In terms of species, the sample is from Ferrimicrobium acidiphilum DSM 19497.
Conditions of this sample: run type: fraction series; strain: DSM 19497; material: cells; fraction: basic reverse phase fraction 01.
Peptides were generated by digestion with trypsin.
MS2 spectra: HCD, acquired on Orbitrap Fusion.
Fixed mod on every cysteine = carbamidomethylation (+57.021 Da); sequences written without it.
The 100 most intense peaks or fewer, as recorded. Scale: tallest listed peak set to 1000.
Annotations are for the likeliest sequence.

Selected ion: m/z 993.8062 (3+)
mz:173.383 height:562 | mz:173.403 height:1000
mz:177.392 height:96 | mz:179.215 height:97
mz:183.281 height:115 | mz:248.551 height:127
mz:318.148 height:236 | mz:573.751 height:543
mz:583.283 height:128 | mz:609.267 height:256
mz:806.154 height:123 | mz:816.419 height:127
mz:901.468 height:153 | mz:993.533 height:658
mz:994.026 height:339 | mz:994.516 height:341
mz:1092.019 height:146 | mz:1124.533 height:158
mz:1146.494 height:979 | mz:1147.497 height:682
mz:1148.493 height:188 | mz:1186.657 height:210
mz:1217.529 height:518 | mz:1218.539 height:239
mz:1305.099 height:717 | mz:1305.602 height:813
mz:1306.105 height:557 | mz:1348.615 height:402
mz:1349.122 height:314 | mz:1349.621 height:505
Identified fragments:
int. PYG: 318.148
y(10)++: 573.751
y(5)+: 583.283
y(11)++: 609.267
y(20)++: 1092.019
y(10)+: 1146.494
y(10)+ M+1: 1147.497
y(10)+ M+2: 1148.493
y(11)+: 1217.529
y(11)+ M+1: 1218.539
y(24)++: 1305.099
y(24)++ M+1: 1305.602
y(24)++ M+2: 1306.105
y(25)++: 1348.615
y(25)++ M+1: 1349.122
y(25)++ M+2: 1349.621
Match: LGISPDDVEVLHSDTAIAPYGMDTYGSR
Confidence: 60%
Also possible: none close
Observed mass: 2978.397 Da